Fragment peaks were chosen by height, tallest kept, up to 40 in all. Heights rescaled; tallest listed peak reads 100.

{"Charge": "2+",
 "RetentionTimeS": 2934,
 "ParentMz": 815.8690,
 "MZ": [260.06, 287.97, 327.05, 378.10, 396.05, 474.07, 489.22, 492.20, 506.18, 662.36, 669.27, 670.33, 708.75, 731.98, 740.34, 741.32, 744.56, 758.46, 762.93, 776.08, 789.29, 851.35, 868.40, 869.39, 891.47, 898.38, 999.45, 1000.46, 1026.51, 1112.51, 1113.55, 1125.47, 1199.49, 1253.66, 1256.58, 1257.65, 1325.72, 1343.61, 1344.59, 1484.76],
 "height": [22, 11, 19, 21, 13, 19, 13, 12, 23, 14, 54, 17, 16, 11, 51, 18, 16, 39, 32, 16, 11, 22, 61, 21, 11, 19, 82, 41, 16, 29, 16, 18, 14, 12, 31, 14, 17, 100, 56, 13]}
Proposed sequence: C(pam)ISGSLMQAYQAC(cam)K
Probability correct: 75%
Competing matches: other (confidence 25%)
Annotated peaks:
y3 378.10
y4 506.18
y5 669.27
y6 740.34
y7 868.40
y8 999.45
y9 1112.51
y10 1199.49
y11 1256.58
y12 1343.61
b8 891.47
b10 1125.47
b11 1253.66
b13 1484.76
y4-NH3 489.22
y7-NH3 851.35
a2 260.06
y5 iso1 670.33
y6 iso1 741.32
y7 iso1 869.39
y8 iso1 1000.46
y9 iso1 1113.55
y11 iso1 1257.65
y12 iso1 1344.59

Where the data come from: The study covers Mus musculus and Rattus norvegicus. Experimental condition: method: Orbitrap Elite, nanoLC-MS/MS, CID top-10, positive; genotype: wild type; treatment: affinity purification with anti-GluA1-4 antibody mix. The proteins had been digested by trypsin. Dissociation method: CID. Low-resolution MS/MS; allow 0.5 m/z on fragment masses.